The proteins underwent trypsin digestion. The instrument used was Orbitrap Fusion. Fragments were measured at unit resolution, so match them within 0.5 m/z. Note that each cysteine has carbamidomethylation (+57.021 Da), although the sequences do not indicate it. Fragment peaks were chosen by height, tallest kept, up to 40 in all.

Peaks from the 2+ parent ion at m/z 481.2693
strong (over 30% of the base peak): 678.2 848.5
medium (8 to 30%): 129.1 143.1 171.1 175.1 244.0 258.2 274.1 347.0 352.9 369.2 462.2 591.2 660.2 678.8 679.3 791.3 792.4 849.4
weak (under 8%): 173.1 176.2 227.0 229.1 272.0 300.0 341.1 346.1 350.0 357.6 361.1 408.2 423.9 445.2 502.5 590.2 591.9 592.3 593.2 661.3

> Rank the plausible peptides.
LGISETSVR (prob. 99%)

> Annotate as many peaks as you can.
143.1 is a2, 171.1 is b2, 175.1 is y1, 274.1 is y2, 361.1 is y3, 445.2 is y4-NH3, 462.2 is y4, 591.2 is y5, 660.2 is y6-H2O, 678.2 is y6, 791.3 is y7, 848.5 is y8, 849.4 is y8 13C